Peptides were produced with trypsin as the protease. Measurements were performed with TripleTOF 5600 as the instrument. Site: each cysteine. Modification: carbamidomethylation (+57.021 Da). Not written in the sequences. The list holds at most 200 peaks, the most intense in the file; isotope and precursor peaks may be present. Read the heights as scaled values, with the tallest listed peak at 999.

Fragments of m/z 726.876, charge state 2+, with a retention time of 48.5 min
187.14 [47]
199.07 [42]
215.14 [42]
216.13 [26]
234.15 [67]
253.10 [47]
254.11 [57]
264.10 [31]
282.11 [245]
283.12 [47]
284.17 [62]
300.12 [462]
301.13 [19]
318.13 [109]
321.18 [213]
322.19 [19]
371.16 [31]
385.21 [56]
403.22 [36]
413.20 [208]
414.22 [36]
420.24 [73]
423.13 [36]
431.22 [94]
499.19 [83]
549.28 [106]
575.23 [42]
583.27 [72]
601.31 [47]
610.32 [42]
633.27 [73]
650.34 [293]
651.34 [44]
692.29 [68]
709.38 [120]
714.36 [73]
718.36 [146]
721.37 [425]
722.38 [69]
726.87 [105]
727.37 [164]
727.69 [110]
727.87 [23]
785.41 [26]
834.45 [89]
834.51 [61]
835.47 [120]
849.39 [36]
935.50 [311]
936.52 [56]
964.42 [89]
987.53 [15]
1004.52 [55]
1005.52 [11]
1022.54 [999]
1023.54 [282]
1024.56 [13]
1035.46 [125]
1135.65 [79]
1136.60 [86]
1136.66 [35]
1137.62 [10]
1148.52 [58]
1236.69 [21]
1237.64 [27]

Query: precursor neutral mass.
1451.737 Da. Working: subtract the proton mass 1.00728 from the m/z, then multiply by 2.

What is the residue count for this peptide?
It contains 14 residues.

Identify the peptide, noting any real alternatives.
DTTISTLATEVSSK, 99%

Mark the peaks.
199.07 (b2-H2O), 216.13 (y2-H2O), 234.15 (y2), 300.12 (b3-H2O), 301.13 (b3-H2O 13C), 318.13 (b3), 321.18 (y3), 403.22 (y4-NH3), 413.20 (b4-H2O), 420.24 (y4), 431.22 (b4), 549.28 (y5), 610.32 (y12-NH3^2), 650.34 (y6), 651.34 (y6 13C), 714.36 (b7-H2O), 718.36 (precursor-NH3^2), 721.37 (y7), 722.38 (y7 13C), 726.87 (precursor^2), 727.37 (precursor^2 13C), 727.87 (precursor^2 13C2), 785.41 (b8-H2O), 834.45 (y8), 935.50 (y9), 1004.52 (y10-H2O), 1022.54 (y10), 1023.54 (y10 13C), 1236.69 (y12)

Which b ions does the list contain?
b3 and b4.